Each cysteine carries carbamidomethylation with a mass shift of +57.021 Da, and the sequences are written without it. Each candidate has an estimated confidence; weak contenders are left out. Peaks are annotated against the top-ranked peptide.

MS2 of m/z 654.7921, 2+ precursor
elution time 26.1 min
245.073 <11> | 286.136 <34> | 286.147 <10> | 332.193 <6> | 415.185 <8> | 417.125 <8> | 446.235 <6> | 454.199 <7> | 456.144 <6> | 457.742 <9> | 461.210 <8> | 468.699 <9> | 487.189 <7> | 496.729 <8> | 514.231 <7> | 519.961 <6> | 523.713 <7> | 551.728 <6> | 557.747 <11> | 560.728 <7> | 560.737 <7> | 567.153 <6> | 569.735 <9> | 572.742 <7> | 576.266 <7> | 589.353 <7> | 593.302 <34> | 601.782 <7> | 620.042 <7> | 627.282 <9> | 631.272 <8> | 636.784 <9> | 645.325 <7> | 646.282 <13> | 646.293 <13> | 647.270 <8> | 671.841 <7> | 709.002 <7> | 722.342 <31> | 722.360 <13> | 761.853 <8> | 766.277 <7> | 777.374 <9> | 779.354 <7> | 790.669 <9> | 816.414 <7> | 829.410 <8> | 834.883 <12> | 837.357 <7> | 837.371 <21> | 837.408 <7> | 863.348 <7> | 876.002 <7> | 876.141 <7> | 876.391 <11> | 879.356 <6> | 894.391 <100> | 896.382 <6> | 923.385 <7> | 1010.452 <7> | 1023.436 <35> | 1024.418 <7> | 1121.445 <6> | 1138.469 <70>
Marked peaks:
y4 332.193
y5 446.235
y6 593.302
y7 722.342
y8 837.371
y9 894.391
y10 1023.436
y11 1138.469
y11++ 569.735
b3 286.136
b4 415.185
b8 863.348
y9-H2O 876.391
y11-NH3 1121.445
y11-H2O++ 560.728
b5-H2O 454.199
precursor-NH3++ 646.282
int(DEGD) 417.125
Assignment: GIDEGDEFNGGAK
Assignment confidence: high, 99%
Competing matches: n/a
Precursor mass error: +5.1 ppm
Matched intensity: 53%
Backbone bonds with an ion: 8 of 12
From protein: Gelsolin-like domain-containing protein (NEF87_002567, A0ABY6HV93)
Residues: 59-71
Neutral mass: 1307.570 Da
Order taken from the database: G1-I2, G10-K13

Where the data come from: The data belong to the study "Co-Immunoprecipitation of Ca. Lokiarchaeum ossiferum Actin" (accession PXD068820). Material from Candidatus Lokiarchaeum ossiferum was analysed. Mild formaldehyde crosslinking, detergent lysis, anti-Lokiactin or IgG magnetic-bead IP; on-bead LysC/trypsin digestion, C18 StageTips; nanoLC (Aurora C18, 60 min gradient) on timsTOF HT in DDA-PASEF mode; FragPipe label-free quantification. Recorded for this sample: material: formaldehyde-crosslinked cell lysate; treatment: anti-Lokiactin antibody pull-down; extract: immunoprecipitation, on-bead digest. Cleavage enzyme: trypsin. For these measurements the instrument was timsTOF HT.